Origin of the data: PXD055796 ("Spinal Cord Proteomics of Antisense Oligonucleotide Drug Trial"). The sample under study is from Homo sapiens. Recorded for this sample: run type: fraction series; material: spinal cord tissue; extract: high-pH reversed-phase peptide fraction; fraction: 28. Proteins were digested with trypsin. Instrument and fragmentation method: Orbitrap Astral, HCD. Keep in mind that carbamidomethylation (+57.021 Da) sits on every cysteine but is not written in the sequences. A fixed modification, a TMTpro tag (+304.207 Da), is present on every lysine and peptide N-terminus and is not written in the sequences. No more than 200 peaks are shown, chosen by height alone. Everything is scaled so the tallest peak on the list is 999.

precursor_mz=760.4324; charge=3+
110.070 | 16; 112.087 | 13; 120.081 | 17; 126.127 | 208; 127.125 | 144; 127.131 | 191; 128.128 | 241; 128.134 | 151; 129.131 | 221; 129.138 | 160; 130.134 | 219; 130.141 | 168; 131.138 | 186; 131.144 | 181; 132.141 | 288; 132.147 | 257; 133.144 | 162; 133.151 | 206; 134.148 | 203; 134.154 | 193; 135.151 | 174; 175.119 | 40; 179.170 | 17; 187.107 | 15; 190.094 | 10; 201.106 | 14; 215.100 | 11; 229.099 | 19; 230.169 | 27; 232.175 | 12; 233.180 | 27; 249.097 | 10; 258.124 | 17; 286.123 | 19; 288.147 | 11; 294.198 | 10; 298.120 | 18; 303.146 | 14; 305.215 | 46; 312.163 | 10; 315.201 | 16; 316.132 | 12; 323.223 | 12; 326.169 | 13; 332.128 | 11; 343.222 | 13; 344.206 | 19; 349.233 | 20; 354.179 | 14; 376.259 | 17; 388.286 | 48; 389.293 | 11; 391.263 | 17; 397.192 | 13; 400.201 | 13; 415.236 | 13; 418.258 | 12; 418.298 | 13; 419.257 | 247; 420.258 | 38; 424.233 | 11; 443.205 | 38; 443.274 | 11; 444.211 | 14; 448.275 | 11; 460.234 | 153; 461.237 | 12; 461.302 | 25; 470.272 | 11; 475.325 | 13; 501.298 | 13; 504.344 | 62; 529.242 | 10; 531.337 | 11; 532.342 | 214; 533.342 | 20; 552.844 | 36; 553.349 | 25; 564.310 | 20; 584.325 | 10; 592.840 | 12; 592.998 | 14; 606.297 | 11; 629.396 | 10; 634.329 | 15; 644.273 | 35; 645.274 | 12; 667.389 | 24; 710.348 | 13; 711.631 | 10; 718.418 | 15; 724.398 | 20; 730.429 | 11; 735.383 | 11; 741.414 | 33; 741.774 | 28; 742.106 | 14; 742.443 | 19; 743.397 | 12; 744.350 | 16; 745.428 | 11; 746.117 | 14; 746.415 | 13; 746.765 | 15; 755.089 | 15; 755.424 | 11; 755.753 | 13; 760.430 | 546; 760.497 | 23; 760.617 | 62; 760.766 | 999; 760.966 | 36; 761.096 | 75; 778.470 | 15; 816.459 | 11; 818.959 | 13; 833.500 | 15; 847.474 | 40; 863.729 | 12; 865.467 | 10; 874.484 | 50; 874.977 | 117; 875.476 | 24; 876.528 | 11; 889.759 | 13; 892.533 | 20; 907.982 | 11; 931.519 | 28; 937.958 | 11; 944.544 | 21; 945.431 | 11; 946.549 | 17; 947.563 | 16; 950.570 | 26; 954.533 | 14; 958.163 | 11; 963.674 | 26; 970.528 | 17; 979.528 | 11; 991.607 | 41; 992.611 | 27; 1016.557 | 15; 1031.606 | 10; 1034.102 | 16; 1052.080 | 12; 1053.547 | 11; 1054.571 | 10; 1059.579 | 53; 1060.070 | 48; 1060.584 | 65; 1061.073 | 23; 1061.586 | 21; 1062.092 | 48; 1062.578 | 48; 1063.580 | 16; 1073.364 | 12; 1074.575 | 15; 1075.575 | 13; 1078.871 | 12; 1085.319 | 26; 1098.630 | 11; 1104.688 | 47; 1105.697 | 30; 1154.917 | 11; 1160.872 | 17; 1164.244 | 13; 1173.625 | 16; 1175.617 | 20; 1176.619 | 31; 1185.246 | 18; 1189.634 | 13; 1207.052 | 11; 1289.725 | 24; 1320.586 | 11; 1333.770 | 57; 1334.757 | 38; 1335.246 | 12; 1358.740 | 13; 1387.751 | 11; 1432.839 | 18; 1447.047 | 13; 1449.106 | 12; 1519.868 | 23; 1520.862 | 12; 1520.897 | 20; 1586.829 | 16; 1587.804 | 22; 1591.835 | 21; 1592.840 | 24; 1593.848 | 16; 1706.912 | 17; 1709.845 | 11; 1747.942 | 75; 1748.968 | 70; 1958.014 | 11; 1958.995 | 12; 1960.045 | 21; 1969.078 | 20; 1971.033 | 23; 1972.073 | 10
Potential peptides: {"NIPMSVNDIVKPGMR": 0.99}
Modified residues: only the fixed ones; Theoretical neutral mass: 2278.2787 Da; Error: -1.4 ppm; Matched intensity: 73%; Bond coverage: 11 of 14; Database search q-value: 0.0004; Taxon: Homo sapiens; Neutral mass: 2278.275 Da; Residues the ladder does not order: N7-D8, P12-M14
Fragment matches:
m/z 760.766: prec+++ M+1
m/z 760.430: prec+++
m/z 132.141: tag reporter
m/z 132.147: tag reporter
m/z 419.257: b1+
m/z 128.128: tag reporter
m/z 129.131: tag reporter
m/z 130.134: tag reporter
m/z 532.342: b2+
m/z 126.127: tag reporter
m/z 133.151: tag reporter
m/z 134.148: tag reporter
m/z 134.154: tag reporter
m/z 127.131: tag reporter
m/z 131.138: tag reporter
m/z 131.144: tag reporter
m/z 135.151: tag reporter
m/z 130.141: tag reporter
m/z 133.144: tag reporter
m/z 129.138: tag reporter
m/z 460.234: y4+
m/z 128.134: tag reporter
m/z 127.125: tag reporter
m/z 1747.942: y13+
m/z 761.096: prec+++ M+2
m/z 504.344: a2+
m/z 1333.770: y9+
m/z 874.484: y13++
m/z 1104.688: y7+
m/z 305.215: cleaved tag
m/z 991.607: y6+
m/z 847.474: b5+
m/z 175.119: y1+
m/z 443.205: y4-NH3+
m/z 420.258: b1+ M+1
m/z 552.844: y7++
m/z 644.273: int. PMSVND
m/z 1105.697: y7+ M+1
m/z 992.611: y6+ M+1
m/z 553.349: y7++ M+1
m/z 667.389: y9++
m/z 1519.868: y11+
m/z 1175.617: b8+
m/z 533.342: b2+ M+1
m/z 892.533: y5+
m/z 286.123: int. PGM
m/z 229.099: int. PM
m/z 1432.839: y10+
m/z 298.120: int. PMS-H2O
m/z 391.263: a1+
m/z 946.549: b6+
m/z 187.107: int. SV
m/z 444.211: y4-NH3+ M+1
m/z 201.106: int. PM-CO
m/z 112.087: Imm-R-NH3
m/z 645.274: int. PMSVND M+1
m/z 743.397: b4-NH3+
m/z 1520.862: y11+ M+1
m/z 316.132: int. PMS
m/z 461.237: y4+ M+1
m/z 1387.751: b10+
m/z 288.147: y2-H2O+
m/z 629.396: b3+
m/z 529.242: int. PMSVN
m/z 865.467: y13-H2O++